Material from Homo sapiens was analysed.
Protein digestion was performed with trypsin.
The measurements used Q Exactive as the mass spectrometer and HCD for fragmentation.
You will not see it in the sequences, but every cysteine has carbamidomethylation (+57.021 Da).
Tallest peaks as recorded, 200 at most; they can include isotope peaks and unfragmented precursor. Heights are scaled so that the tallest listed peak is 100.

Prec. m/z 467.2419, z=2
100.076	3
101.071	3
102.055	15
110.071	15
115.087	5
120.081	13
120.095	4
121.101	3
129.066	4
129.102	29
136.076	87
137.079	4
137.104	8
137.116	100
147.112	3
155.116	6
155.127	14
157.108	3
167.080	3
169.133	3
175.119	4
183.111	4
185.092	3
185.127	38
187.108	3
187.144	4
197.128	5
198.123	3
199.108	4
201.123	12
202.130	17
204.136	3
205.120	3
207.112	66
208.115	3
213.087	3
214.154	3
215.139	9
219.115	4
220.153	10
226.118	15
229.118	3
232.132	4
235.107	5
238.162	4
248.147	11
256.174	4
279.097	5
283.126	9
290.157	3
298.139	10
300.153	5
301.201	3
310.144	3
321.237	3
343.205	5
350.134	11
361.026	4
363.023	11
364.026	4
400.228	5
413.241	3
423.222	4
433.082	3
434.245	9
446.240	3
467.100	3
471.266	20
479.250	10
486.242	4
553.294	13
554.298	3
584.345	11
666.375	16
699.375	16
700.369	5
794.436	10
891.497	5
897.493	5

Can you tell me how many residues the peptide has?
It has 9 residues.

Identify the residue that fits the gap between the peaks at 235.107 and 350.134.
The match is aspartate (D): gap 115.027, residue mass 115.027.

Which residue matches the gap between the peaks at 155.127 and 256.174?
The spacing of 101.047 matches threonine (T), whose residue mass is 101.048.

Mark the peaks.
* 137.116 = y(1)-H2O
* 136.076 = immonium Y
* 207.112 = a(2)
* 471.266 = y(5)
* 699.375 = y(7)
* 155.127 = y(1)
* 584.345 = y(6)
* 350.134 = b(3)
* 343.205 = y(3)
* 400.228 = y(4)
* 300.153 = internal-DIA
* 235.107 = b(2)
* 256.174 = y(2)
* 137.079 = immonium Y isotope
* 238.162 = y(2)-H2O
* 208.115 = a(2) isotope

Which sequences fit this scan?
AYDIAGSTK[Label:13C(6)15N(2)]
ID confidence: firm, 99%